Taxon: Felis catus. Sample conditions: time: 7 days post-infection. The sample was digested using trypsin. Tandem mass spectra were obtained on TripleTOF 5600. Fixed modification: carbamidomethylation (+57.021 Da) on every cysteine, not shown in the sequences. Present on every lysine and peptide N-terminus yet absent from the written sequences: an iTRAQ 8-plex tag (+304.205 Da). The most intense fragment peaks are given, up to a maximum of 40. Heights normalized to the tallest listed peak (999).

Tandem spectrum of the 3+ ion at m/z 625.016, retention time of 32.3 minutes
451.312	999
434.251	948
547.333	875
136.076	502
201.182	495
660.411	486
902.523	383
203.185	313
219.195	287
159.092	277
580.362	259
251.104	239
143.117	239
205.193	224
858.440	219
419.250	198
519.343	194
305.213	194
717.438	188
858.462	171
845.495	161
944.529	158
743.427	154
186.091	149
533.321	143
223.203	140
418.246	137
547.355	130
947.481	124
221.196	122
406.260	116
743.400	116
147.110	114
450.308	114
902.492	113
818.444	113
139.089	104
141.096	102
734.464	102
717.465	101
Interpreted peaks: 451.31 is y1 +K | 580.36 is y2 +E | 743.43 is y3 +Y | 858.46 is y4 +D | 434.25 is b1 +E | 547.33 is b2 +L | 660.41 is b3 +L | 717.44 is b4 +G | 845.50 is b5 +Q | 902.52 is b6 +G | 406.26 is a1 | 519.34 is a2 | 136.08 is Y immonium
Proposed peptide: ELLGQGIDYEK
Assignment confidence: 99%
Theoretical neutral mass: 1872.0454 Da; Bond coverage: 10 of 10; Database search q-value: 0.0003; From protein: COMM domain-containing protein (COMMD4, A0ABI7ZYY1); Protein positions: 63-73; Protein's organism: Felis catus